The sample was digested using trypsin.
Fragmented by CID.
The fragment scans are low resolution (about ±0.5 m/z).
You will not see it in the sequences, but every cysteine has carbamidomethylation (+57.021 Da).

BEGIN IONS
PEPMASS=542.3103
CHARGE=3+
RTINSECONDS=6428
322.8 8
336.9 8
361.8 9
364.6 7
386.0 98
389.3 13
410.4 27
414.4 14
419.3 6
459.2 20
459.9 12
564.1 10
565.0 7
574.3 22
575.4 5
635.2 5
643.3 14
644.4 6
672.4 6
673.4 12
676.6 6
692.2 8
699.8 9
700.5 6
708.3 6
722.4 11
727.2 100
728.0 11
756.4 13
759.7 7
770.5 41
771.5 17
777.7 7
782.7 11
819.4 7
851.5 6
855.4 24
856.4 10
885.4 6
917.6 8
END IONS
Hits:
1. ATTSHPLFPVLNSLK | high, 90%
Formula: C75H121N19O21
Calculated mass: 1623.8984 Da
Precursor error: +6.5 ppm
Intensity explained: 61%
Protein match: Uncharacterized protein (Bd2212, Q6ML11)
Protein's organism: Bdellovibrio bacteriovorus
Precursor neutral mass: 1623.909 Da
Explained peaks:
574.3 y5
673.4 y6
770.5 y7
386.0 y7(2+)
917.6 y8
459.2 y8(2+)
676.6 y12(2+)
727.2 y13(2+)
777.7 y14(2+)
708.3 b7
855.4 b8
419.3 b8-18(2+)
575.4 y5+i
771.5 y7+i
856.4 b8+i